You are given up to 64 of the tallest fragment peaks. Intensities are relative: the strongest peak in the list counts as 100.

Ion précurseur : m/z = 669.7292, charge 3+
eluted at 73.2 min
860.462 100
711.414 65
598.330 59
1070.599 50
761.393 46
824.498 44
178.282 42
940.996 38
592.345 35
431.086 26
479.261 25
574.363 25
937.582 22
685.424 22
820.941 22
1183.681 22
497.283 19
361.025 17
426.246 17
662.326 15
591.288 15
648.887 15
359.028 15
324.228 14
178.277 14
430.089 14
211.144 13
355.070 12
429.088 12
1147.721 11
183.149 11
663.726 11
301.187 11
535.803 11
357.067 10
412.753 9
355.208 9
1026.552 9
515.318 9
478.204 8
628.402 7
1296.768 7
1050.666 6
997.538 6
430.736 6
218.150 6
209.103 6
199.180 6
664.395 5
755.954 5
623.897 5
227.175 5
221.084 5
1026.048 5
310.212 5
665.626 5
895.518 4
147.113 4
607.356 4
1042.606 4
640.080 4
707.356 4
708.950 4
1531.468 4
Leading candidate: [Gln->pyro-Glu]-QGATHIAVVPLLLLTAAHAK, probability 99%
Modifications: cyclisation to pyroglutamate on the N-terminus | Elemental formula: C93H155N25O24 | Monoisotopic mass: 2006.1677 Da | Precursor error: -1.0 ppm | Share of listed intensity explained: 70% | Cleavages seen: 15 of 19 | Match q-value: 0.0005 | Source protein: Sirohydrochlorin ferrochelatase (sirB, O34632) | Organism: Bacillus subtilis | Measured neutral mass: 2006.166 Da | Residues the ladder does not order: Q1-H5
Ions assigned:
- y1, 147.113
- int. PL-CO, 183.149
- int. LL-CO, 199.180
- int. AH, 209.103
- int. PL, 211.144
- y2, 218.150
- int. LL, 227.175
- int. VPL, 310.212
- int. PLL, 324.228
- y3, 355.208
- y8^2, 412.753
- y4, 426.246
- b9^2, 430.736
- b5, 478.204
- b10^2, 479.261
- y5, 497.283
- b11^2, 535.803
- y11^2, 574.363
- b6, 591.288
- b12^2, 592.345
- y6, 598.330
- y12^2, 623.897
- b13^2, 648.887
- b7, 662.326
- precursor-H2O^3, 663.726
- y14^2, 708.950
- y7, 711.414
- b15^2, 755.954
- b8, 761.393
- y8, 824.498
- b9, 860.462
- b18^2, 895.518
- y9, 937.582
- a11, 1042.606
- y10, 1050.666
- b11, 1070.599
- y11, 1147.721
- b12, 1183.681
- b13, 1296.768

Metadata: Sample: Bacillus subtilis subsp. subtilis str. 168. Proteolysis was carried out with trypsin. The peptides were measured on Orbitrap Fusion Lumos.